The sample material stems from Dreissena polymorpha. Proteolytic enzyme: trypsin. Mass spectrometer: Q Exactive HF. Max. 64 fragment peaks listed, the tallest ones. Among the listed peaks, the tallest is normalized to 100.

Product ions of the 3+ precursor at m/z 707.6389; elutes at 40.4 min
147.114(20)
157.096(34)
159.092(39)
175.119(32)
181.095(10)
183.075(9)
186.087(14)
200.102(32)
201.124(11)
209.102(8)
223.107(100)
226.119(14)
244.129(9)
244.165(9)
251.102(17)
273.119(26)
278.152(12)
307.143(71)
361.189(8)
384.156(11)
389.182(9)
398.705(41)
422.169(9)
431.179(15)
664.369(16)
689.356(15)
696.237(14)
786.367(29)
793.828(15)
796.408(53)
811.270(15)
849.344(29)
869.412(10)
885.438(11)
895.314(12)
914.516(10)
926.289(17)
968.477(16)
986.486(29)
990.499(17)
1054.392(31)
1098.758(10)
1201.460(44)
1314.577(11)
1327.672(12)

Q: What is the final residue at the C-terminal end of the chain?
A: Lysine (K).

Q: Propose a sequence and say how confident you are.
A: GVSYQSGQIFKDDC(+57.02)NDC(+57.02)K
Confidence: confident, 99%

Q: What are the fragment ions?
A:
147.114,y1
157.096,b2
226.119,b3-H2O
244.129,b3
273.119,int(QSG)
307.143,y2
389.182,b4-H2O
422.169,y3
696.237,y5
793.828,y13++
811.270,y6
849.344,y14-NH3++
926.289,y7
1054.392,y8
1201.460,y9

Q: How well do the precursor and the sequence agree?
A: The calculated m/z comes out at 707.6386, for an error of +0.5 ppm.

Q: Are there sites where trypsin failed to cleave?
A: Missed sites: 1, after K11.

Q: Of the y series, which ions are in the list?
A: y1, y2, y3, y5, y6, y7, y8, y9 and y13.